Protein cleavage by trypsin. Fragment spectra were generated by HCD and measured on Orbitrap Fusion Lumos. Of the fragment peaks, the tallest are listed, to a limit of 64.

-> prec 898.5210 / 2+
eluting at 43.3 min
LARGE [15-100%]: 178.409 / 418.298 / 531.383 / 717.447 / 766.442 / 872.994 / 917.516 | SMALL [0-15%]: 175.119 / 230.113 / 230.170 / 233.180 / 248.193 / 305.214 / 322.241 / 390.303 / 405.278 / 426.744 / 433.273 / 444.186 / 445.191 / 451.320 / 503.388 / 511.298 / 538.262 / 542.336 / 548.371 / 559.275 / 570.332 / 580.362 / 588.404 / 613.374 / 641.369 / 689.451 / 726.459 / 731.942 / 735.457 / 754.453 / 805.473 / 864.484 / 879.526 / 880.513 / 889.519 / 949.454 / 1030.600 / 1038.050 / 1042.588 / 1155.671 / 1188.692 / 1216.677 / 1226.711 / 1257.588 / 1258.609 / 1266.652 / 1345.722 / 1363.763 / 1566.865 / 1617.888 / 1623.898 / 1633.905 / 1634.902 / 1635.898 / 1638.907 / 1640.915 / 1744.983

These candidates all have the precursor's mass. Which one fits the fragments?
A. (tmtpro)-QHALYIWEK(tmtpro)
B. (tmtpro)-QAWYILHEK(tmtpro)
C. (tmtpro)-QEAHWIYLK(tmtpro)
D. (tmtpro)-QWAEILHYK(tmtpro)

The peptide is (tmtpro)-QHALYIWEK(tmtpro) (A). Matching the b and y ions to the spectrum gives 16 for A, 6 for B, 4 for C and 4 for D.

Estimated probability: 0.99
Labelled peaks:
intact tag 305.214
a1 405.278
b1 433.273
y1 451.320
a2 542.336
b2 570.332
y2 580.362
a3 613.374
b3 641.369
a4 726.459
b4 754.453
y3 766.442
y4 879.526
parent-H2O++ 889.519
b5 917.516
b6 1030.600
y5 1042.588
y6 1155.671
a7 1188.692
b7 1216.677
y7 1226.711
b8 1345.722
y8 1363.763